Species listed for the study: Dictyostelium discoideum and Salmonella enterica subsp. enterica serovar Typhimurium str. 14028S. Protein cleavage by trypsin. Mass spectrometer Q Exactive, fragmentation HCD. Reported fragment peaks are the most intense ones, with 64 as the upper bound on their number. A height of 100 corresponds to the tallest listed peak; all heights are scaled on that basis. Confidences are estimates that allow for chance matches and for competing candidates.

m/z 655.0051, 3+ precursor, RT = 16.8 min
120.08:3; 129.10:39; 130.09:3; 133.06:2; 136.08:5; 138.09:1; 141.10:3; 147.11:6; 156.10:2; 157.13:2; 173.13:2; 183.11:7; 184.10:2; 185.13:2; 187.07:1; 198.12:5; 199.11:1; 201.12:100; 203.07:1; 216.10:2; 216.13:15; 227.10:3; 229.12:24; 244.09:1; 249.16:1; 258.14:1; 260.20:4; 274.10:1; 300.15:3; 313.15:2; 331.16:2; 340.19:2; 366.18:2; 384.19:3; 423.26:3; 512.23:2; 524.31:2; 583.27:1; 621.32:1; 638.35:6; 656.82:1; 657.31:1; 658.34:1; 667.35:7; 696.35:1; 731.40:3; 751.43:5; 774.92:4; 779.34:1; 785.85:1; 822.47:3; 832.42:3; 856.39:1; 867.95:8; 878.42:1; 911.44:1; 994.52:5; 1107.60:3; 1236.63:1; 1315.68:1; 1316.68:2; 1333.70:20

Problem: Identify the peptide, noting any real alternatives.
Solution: DLADSKPELD[Carbamidomethyl]ALNTYLK
Posterior probability: 90%
Other possibilities: nothing close

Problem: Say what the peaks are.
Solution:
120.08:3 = unassigned; 129.10:39 = y1-H2O; 130.09:3 = y1-NH3; 133.06:2 = unassigned; 136.08:5 = Y immonium; 138.09:1 = unassigned; 141.10:3 = unassigned; 147.11:6 = y1; 156.10:2 = unassigned; 157.13:2 = LA-CO internal; 173.13:2 = unassigned; 183.11:7 = unassigned; 184.10:2 = unassigned; 185.13:2 = LA internal; 187.07:1 = AD internal; 198.12:5 = SK-H2O internal; 199.11:1 = PE-CO internal; 201.12:100 = a2; 203.07:1 = DS internal; 216.10:2 = unassigned; 216.13:15 = SK internal; 227.10:3 = PE internal; 229.12:24 = b2; 244.09:1 = D[Carbamidomethyl]A internal; 249.16:1 = unassigned; 258.14:1 = unassigned; 260.20:4 = y2; 274.10:1 = ADS internal; 300.15:3 = b3; 313.15:2 = DSK-H2O internal; 331.16:2 = DSK internal; 340.19:2 = PEL internal; 366.18:2 = unassigned; 384.19:3 = unassigned; 423.26:3 = y3; 512.23:2 = PELD[Carbamidomethyl] internal; 524.31:2 = y4; 583.27:1 = PELD[Carbamidomethyl]A internal; 621.32:1 = y5-NH3; 638.35:6 = y5; 656.82:1 = unassigned; 657.31:1 = unassigned; 658.34:1 = y11-H2O++; 667.35:7 = y11++; 696.35:1 = PELD[Carbamidomethyl]AL internal; 731.40:3 = y12++; 751.43:5 = y6; 774.92:4 = y13++; 779.34:1 = unassigned; 785.85:1 = unassigned; 822.47:3 = y7; 832.42:3 = y14++; 856.39:1 = b8; 867.95:8 = y15++; 878.42:1 = unassigned; 911.44:1 = unassigned; 994.52:5 = y8; 1107.60:3 = y9; 1236.63:1 = unassigned; 1315.68:1 = y11-H2O; 1316.68:2 = y11-H2O isotope; 1333.70:20 = y11

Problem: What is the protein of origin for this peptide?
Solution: Large ribosomal subunit protein uL10 (rplp0, P22685, Dictyostelium discoideum), residues 66 to 82.